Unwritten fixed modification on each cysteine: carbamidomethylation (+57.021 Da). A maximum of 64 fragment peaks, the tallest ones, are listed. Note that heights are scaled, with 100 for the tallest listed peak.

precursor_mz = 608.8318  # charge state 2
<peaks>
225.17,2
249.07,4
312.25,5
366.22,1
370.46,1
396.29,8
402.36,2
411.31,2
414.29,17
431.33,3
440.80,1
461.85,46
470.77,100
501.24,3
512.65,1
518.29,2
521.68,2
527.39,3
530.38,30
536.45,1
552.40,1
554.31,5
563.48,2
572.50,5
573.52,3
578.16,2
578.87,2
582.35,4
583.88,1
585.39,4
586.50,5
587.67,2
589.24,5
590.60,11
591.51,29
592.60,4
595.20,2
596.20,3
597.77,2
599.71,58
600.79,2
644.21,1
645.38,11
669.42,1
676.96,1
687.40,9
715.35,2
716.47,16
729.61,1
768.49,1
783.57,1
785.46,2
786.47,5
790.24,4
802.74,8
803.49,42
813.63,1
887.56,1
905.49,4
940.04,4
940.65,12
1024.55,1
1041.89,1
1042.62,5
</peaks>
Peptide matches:
1) YIHSADVIHR(+6.02): 50%
2) YIHSADVLHR(+6.02): 50%
Mass alone cannot separate the I and L versions.
Measured neutral mass: 1215.649 Da
Annotation (first sequence): 431.33 (y3), 530.38 (y4), 645.38 (y5), 716.47 (y6), 803.49 (y7), 940.65 (y8), 470.77 (y8^2), 527.39 (y9^2), 414.29 (b3), 501.24 (b4), 572.50 (b5), 687.40 (b6), 461.85 (y8-18^2), 396.29 (b3-18), 554.31 (b5-18), 599.71 (precursor-18^2)

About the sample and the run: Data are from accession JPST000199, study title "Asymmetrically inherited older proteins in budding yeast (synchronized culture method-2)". The sample comes from Saccharomyces cerevisiae. Sample details: run type: fraction series; material: daughter cells; time: one synchronized cell cycle from virgin G1 cells; fraction: 16. The protease used was trypsin. Acquired on LTQ Orbitrap. Fragment m/z values are accurate only to about 0.5.